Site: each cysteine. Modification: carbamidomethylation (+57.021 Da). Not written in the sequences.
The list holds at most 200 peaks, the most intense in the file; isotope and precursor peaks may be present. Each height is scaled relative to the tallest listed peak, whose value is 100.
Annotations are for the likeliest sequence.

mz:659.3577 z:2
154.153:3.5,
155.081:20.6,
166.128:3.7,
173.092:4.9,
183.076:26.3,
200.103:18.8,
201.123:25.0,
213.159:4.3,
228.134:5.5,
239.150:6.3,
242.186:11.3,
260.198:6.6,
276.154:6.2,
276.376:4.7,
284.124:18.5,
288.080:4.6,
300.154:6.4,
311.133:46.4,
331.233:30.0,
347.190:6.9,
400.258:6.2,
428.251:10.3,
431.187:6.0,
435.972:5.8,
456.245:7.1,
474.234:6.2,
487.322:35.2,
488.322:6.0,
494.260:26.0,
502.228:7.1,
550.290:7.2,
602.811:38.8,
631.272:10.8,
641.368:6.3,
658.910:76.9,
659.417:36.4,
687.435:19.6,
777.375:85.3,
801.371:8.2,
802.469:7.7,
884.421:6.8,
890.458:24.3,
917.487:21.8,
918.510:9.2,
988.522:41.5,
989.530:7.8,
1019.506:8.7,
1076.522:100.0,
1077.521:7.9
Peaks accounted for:
242.19	b2
276.15	y2
284.12	int(PAD)
300.15	int(GEL)
347.19	y3
428.25	b4
494.26	y4
502.23	int(PADFA)
602.81	y11^2
631.27	int(PADFAE)
777.38	y7
890.46	y8
1019.51	y9
1076.52	y10
1077.52	y10+i
Interpretation: LKGELPADFAEK, very strong, 99%
Calculated mass: 1316.6976 Da | Mass error: +2.4 ppm | Bonds covered: 8 of 11 | Species: Pseudomonas aeruginosa | Residues whose order the peaks leave open: P6-D8, E11-K12
Another precursor seems to contribute: EAQADDSIGVALK/2 at m/z 658.84, with y2 260.20, y3 331.23, y5 487.32, y7 687.44, y8 802.47, y9 917.49, y10 988.52

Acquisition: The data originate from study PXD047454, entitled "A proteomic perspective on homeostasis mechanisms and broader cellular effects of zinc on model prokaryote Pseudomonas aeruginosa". Taxon: Pseudomonas aeruginosa PAO1. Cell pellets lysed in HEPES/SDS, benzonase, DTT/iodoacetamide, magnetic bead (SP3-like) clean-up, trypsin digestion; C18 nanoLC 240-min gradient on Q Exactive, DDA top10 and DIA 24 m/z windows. Experimental condition: material: cells; medium: M9 minimal medium; time: 16 h (mid-log phase). Proteolysis was carried out with trypsin. Spectra were acquired on Q Exactive.